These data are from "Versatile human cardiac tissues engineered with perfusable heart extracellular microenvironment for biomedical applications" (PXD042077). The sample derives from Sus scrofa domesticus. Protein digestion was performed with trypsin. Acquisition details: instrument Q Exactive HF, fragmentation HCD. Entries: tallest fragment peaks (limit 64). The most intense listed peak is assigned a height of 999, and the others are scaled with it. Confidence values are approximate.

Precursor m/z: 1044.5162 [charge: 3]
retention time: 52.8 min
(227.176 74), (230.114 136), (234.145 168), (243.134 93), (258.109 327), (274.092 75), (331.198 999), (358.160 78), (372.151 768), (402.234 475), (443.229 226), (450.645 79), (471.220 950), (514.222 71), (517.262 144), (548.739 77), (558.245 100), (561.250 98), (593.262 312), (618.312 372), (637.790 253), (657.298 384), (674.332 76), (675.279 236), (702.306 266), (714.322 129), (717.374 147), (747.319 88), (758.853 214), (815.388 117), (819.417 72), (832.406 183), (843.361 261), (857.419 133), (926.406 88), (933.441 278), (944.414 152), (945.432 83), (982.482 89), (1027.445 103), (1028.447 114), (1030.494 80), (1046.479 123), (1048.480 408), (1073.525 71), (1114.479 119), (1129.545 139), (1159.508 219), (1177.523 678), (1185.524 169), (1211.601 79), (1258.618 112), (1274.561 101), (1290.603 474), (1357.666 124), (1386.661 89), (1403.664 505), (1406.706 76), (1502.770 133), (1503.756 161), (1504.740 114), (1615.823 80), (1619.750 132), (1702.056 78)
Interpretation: [Carbamidomethyl]-AENVWGETTSAAELLVLLEDTDVTDAPSK
Match probability: 70%
Observed mass: 3130.527 Da
Fragment annotation:
227.176: int LL
230.114: a2
234.145: y2
243.134: int EL
258.109: b2
331.198: y3
358.160: int LED
372.151: b3
402.234: y4
471.220: b4
517.262: y5
618.312: y6
657.298: b5
714.322: b6
717.374: y7
815.388: y8-NH3
832.406: y8
843.361: b7
926.406: b8-H2O
933.441: y9
944.414: b8
1027.445: b9-H2O
1028.447: b9-NH3
1048.480: y10
1114.479: b10-H2O
1159.508: y11-H2O
1177.523: y11
1185.524: b11-H2O
1274.561: b12
1290.603: y12
1386.661: y13-NH3
1502.770: y14
1615.823: y15